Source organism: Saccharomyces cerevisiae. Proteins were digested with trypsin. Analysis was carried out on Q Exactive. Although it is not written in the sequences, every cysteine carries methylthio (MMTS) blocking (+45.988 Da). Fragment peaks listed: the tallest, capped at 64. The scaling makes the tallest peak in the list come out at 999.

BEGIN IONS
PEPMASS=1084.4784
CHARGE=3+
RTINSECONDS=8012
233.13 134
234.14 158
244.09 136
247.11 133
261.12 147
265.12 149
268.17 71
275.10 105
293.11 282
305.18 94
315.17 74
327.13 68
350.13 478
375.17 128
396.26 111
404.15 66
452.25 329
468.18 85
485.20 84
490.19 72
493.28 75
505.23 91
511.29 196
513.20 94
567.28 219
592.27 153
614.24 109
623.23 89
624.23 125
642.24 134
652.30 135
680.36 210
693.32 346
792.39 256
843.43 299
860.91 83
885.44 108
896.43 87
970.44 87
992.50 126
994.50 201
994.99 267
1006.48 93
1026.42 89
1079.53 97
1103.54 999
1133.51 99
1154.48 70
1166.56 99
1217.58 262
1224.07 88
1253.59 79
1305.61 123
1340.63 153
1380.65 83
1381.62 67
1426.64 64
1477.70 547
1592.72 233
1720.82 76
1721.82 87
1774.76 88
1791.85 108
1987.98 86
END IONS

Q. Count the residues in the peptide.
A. Residue count: 27.

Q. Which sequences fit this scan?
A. GYEYEYDQTDPVAKDPYNPYYLDFASK, 99%

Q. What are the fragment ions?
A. 234.14 = y_2 | 305.18 = y_3 | 452.25 = y_4 | 567.28 = y_5 | 680.36 = y_6 | 843.43 = y_7 | 1006.48 = y_8 | 1103.54 = y_9 | 1217.58 = y_10 | 1380.65 = y_11 | 1477.70 = y_12 | 1592.72 = y_13 | 1720.82 = y_14 | 860.91 = y_14++ | 1791.85 = y_15 | 896.43 = y_15++ | 1987.98 = y_17 | 994.50 = y_17++ | 1166.56 = y_20++ | 1224.07 = y_21++ | 1305.61 = y_22++ | 350.13 = b_3 | 513.20 = b_4 | 642.24 = b_5 | 1774.76 = b_15 | 624.23 = b_5-H2O | 485.20 = a_4 | 614.24 = a_5 | 233.13 = internal-PY-CO | 244.09 = internal-DQ | 261.12 = internal-PY | 265.12 = internal-YE-CO | 268.17 = internal-PVA | 275.10 = internal-YE-H2O | 293.11 = internal-YE | 315.17 = internal-AKD | 375.17 = internal-PYN | 396.26 = internal-PVAK | 490.19 = internal-DPYN | 511.29 = internal-PVAKD | 652.30 = internal-PYYLD | 1721.82 = y_14 isotope

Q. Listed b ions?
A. b3, b4, b5 and b15.